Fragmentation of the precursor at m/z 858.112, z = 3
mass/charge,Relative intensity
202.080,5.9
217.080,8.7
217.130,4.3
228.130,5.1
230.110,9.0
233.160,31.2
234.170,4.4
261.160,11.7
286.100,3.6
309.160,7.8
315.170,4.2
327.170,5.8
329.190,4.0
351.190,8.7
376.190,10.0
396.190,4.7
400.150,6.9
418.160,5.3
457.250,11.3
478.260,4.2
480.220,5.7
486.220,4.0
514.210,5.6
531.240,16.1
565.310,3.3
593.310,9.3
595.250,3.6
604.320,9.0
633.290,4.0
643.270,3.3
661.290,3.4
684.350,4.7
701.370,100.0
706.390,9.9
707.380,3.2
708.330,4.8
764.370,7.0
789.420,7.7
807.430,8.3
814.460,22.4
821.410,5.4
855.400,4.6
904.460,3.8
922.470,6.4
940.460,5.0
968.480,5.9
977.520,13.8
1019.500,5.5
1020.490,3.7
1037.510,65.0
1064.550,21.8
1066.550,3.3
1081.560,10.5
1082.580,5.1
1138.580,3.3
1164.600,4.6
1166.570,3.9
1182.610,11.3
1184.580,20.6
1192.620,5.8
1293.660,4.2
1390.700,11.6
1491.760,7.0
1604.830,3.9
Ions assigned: y3+ 329.190; y5+ 457.250; y6+ 604.320; y7+ 701.370; y7++ 351.190; y8+ 814.460; y9+ 977.520; y10+ 1064.550; y11+ 1192.620; y12+ 1293.660; y13+ 1390.700; y14+ 1491.760; y15+ 1604.830; b2+ 261.160; b3+ 376.190; b8+ 855.400; b9+ 968.480; b10+ 1081.560; b11+ 1182.610; y7-NH3+ 684.350; b11-H2O+ 1164.600; int PTGSH 480.220
ID: FLDPTGSHLITPTQSYLPFGAGPR
Confidence in the match: secure, 99%
Also possible: none in contention
Chemical formula: C119H178N30O34 | Bonds covered: 15 of 23 | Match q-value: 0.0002 | Protein match: Steroid 17-alpha-hydroxylase/17,20 lyase (Cyp17a1, P11715) | Protein positions: 416-439 | Measured neutral mass: 2571.314 Da

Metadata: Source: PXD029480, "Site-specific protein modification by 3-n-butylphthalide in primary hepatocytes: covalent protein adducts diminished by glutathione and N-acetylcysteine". The sample material stems from Rattus norvegicus. Digestion: trypsin. Data were collected on Q Exactive HF-X.